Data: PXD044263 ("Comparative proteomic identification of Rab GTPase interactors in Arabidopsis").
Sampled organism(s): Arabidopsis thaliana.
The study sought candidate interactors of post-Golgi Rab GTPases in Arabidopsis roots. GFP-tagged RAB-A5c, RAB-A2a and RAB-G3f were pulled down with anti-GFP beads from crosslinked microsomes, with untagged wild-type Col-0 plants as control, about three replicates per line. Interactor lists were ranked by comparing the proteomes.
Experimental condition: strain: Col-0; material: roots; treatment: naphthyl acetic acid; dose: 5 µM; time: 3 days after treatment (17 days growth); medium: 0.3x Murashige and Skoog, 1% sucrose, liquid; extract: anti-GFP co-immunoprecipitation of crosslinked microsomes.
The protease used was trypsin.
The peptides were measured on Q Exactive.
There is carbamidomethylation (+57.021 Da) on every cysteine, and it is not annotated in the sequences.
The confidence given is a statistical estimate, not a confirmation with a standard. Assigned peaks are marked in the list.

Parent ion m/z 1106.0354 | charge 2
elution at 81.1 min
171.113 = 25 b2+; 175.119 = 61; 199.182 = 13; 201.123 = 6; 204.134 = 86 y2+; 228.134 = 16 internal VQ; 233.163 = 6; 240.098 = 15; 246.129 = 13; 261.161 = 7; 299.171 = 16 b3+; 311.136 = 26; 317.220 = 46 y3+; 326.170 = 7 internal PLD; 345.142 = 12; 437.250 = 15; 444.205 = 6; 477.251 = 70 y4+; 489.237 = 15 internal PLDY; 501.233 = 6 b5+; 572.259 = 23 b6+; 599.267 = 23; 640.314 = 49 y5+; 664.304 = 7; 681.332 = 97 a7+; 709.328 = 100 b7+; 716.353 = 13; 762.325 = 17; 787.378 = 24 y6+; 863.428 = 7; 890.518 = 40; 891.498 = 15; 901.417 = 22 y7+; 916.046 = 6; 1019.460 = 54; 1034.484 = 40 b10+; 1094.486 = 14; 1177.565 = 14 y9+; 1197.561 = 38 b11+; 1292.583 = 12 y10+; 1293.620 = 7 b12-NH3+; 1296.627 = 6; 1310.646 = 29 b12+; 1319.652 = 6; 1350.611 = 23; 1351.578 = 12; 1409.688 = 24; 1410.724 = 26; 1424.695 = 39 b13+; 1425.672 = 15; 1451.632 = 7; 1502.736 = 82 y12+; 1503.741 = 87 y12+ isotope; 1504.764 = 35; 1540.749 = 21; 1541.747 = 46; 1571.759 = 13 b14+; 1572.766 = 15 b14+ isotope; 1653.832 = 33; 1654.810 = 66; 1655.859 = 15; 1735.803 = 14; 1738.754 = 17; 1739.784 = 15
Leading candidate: AVQSDAHPLDYLNFYCLGK (high)
Mods: only the fixed ones
Chemical formula: C100H147N25O30S
Share of listed intensity explained: 56%
Backbone bonds with an ion: 14 of 18
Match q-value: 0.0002